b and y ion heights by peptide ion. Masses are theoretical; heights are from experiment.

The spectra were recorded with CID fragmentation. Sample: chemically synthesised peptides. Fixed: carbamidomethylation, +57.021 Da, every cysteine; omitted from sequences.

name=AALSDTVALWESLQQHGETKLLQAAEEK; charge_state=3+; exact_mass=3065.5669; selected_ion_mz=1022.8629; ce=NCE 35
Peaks
343.198:10 [b_4]
458.225:20 [b_5]
476.235:30 [y_4]
547.272:40 [y_5]
559.272:30 [b_6]
565.824:20 [y_10^2+]
630.346:20 [y_11^2+]
658.341:90 [b_7]
675.331:40 [y_6]
727.386:80 [y_13^2+]
729.378:50 [b_8]
788.415:90 [y_7]
791.415:20 [y_14^2+]
842.462:50 [b_9]
855.444:100 [y_15^2+]
875.942:40 [b_16^2+]
901.499:80 [y_8]
904.452:10 [b_17^2+]
911.987:60 [y_16^2+]
955.503:250 [y_17^2+]
968.974:20 [b_18^2+]
1029.594:10 [y_9]
1083.545:30 [b_20^2+]
1113.063:850 [y_19^2+]
1130.642:60 [y_10]
1140.087:40 [b_21^2+]
1157.584:50 [b_11]
1169.605:460 [y_20^2+]
1196.629:80 [b_22^2+]
1205.124:1000 [y_21^2+]
1244.616:30 [b_12]
1254.658:360 [y_22^2+]
1259.684:40 [y_11]
1260.658:60 [b_23^2+]
1296.177:30 [b_24^2+]
1305.182:250 [y_23^2+]
1316.706:20 [y_12]
1331.695:20 [b_25^2+]
1357.700:10 [b_13]
1362.696:230 [y_24^2+]
1396.217:60 [b_26^2+]
1406.212:340 [y_25^2+]
1453.765:30 [y_13]
1460.738:40 [b_27^2+]
1462.754:50 [y_26^2+]
1485.758:30 [b_14]

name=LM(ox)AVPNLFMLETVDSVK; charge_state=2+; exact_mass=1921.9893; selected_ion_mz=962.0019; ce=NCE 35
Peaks
332.164:60 [b_3]
431.232:130 [b_4]
448.240:10 [y_4]
648.356:20 [y_6]
746.889:30 [y_13^2+]
755.412:20 [b_7]
777.399:50 [y_7]
796.424:20 [y_14^2+]
890.483:20 [y_8]
902.480:20 [b_8]
1021.523:40 [y_9]
1033.521:20 [b_9]
1146.605:20 [b_10]
1168.592:80 [y_10]
1275.648:10 [b_11]
1281.676:20 [y_11]
1475.764:20 [b_13]
1492.772:1000 [y_13]
1591.840:30 [y_14]
1662.877:70 [y_15]

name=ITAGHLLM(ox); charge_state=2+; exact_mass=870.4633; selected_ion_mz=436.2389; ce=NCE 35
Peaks
166.053:160 [y_1]
215.139:310 [b_2]
279.137:60 [y_2]
329.173:40 [y_6^2+]
379.697:70 [y_7^2+]
392.221:60 [y_3]
480.257:40 [b_5]
529.280:20 [y_4]
586.302:100 [y_5]
593.341:80 [b_6]
657.339:1000 [y_6]
706.425:320 [b_7]
758.387:240 [y_7]

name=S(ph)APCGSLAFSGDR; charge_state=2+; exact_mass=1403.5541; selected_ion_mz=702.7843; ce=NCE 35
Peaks
290.146:10 [y_2]
347.167:40 [y_3]
434.199:130 [y_4]
455.225:30 [y_9^2+]
581.268:120 [y_5]
583.767:1000 [y_11^2+]
640.180:10 [b_6]
652.305:100 [y_6]
765.389:50 [y_7]
852.421:30 [y_8]
909.442:60 [y_9]
1069.473:60 [y_10]
1230.450:10 [b_12]

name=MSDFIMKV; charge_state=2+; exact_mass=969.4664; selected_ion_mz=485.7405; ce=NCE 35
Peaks
219.080:260 [b_2]
245.657:20 [y_4^2+]
246.181:380 [y_2]
319.191:80 [y_5^2+]
334.107:160 [b_3]
377.222:450 [y_3]
420.220:40 [y_7^2+]
427.201:590 [b_7^2+]
490.306:50 [y_4]
594.259:350 [b_5]
637.374:260 [y_5]
725.300:650 [b_6]
752.401:770 [y_6]
839.433:1000 [y_7]
853.395:460 [b_7]